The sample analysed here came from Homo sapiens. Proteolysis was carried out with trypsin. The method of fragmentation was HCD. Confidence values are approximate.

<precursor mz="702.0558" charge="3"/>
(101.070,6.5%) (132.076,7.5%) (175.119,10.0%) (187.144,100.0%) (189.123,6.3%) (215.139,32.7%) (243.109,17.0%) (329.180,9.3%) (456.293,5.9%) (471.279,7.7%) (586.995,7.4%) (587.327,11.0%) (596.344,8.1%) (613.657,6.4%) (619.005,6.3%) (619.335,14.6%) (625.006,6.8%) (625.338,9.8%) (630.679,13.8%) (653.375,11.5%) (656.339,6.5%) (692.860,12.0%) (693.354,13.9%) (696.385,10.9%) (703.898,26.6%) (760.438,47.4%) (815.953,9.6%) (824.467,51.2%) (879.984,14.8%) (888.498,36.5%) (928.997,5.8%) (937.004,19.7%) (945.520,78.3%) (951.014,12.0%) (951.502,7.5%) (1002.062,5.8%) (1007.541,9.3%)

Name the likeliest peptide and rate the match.
TLNQQLTNHIRESLPALR [99%]

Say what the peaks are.
101.070  Q immonium
175.119  y1
187.144  a2
215.139  b2
243.109  internal-NQ
329.180  b3
456.293  y4
471.279  y8 2+
630.679  y16 3+
653.375  y11 2+
696.385  parent-NH3 3+
703.898  y12 2+
760.438  y13 2+
815.953  y14-NH3 2+
824.467  y14 2+
879.984  y15-NH3 2+
888.498  y15 2+
937.004  y16-NH3 2+
945.520  y16 2+
1002.062  y17 2+